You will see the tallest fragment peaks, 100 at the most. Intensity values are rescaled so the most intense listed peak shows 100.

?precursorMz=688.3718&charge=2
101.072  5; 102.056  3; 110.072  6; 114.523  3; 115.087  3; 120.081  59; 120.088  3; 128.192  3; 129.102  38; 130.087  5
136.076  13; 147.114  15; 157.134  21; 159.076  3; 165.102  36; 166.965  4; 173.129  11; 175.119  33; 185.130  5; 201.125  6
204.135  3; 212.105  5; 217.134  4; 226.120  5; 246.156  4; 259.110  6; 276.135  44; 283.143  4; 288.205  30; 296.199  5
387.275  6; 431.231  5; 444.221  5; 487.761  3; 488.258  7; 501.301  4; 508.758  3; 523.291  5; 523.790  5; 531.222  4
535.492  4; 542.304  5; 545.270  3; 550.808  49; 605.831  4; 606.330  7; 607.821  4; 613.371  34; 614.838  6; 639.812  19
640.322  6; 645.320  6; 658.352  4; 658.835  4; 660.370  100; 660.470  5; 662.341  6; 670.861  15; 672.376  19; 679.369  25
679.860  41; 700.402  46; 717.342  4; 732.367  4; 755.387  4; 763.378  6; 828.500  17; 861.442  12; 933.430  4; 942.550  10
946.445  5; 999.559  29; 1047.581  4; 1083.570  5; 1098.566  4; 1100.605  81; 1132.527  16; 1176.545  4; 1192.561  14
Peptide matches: {"FQTGNKSPEVLR": "confident"}
Cleavages seen: 10 of 11; Source protein: Chloride channel CLIC-like protein 1 (CLCC1, Q96S66); Taxon: Homo sapiens; Measured neutral mass: 1374.729 Da; Stretches of unproven order: P8-E9
Assignments:
175.12	y(1)+
288.21	y(2)+
387.28	y(3)+
613.37	y(5)+
700.40	y(6)+
828.50	y(7)+
942.55	y(8)+
999.56	y(9)+
1100.61	y(10)+
550.81	y(10)++
614.84	y(11)++
276.14	b(2)+
763.38	b(7)+
1083.57	y(10)-NH3+
605.83	y(11)-H2O++
606.33	y(11)-NH3++
259.11	b(2)-NH3+
531.22	b(5)-NH3+
679.37	parent-H2O++
679.86	parent-NH3++
159.08	internal-TG
101.07	immonium Q
102.06	immonium E
120.08	immonium F

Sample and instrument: The biological material was derived from Homo sapiens. The sample: strain: HCC1143; material: cells; extract: HLA class I bound peptides (immunoprecipitation); method: Q Exactive. Fragmentation technique: HCD.